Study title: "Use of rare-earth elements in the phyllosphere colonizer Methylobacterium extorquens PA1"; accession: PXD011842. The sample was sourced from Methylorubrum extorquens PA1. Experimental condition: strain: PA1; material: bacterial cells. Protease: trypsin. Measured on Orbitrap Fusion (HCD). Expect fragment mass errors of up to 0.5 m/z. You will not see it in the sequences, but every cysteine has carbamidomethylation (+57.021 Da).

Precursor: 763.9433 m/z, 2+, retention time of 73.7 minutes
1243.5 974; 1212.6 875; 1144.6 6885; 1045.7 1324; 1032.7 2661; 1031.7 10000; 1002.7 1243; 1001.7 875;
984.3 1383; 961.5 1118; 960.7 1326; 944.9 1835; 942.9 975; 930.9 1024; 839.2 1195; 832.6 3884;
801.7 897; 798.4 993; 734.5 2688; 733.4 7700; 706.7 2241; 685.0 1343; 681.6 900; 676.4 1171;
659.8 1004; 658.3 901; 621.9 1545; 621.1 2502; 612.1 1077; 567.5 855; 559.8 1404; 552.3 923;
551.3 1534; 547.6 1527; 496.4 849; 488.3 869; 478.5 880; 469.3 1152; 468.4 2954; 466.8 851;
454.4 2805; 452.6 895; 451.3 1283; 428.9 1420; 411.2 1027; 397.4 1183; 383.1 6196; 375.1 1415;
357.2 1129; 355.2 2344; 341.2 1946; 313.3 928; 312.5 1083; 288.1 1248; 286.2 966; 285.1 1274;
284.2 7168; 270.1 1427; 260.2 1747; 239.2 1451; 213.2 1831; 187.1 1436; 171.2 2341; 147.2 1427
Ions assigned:
mz,ion
147.2,y1+
260.2,y2+
375.1,y3+
547.6,y5+
676.4,y6+
733.4,y7+
832.6,y8+
960.7,y9+
1031.7,y10+
1144.6,y11+
171.2,b2+
284.2,b3+
383.1,b4+
496.4,b5+
567.5,b6+
357.2,y3-H2O+
658.3,y6-H2O+
478.5,b5-H2O+
355.2,a4+
468.4,a5+
734.5,y7+ iso1
1032.7,y10+ iso1
Peptide call: LGLVLAQVGETADIK (99%)
Modified residues: none
Molecular formula: C68H119N17O22
Calculated monoisotopic mass: 1525.8716 Da
Precursor mass error: +0.3 ppm
Explained intensity: 56%
Backbone bonds with an ion: 12 of 14
Taxon: Methylorubrum extorquens
Observed mass: 1525.872 Da
Residues the ladder does not order: L1-G2, T11-A12